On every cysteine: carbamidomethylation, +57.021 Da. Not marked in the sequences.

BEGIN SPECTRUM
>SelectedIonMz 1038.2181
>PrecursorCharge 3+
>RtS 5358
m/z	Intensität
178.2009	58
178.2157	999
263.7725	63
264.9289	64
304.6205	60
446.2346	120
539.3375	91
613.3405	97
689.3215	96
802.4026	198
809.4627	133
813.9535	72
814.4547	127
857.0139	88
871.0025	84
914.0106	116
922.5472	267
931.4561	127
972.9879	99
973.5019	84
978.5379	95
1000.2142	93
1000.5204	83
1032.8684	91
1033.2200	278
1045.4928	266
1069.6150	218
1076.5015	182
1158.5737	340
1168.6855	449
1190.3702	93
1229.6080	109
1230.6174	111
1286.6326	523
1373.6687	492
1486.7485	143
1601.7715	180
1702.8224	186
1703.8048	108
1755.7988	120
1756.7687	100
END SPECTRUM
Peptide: unknown
Measured neutral mass: 3111.632 Da

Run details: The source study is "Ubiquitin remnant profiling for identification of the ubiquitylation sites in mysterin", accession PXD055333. Sample origin: Homo sapiens. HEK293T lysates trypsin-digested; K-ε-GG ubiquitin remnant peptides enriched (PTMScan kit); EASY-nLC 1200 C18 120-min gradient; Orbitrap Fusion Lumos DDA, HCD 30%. The sample: strain: HEK293T; material: cells; genotype: mysterin wild type overexpression; extract: K-ε-GG ubiquitin remnant peptide enrichment. Protease for the digest: trypsin. The fragmentation method was HCD, and the measurements were made on Orbitrap Fusion Lumos.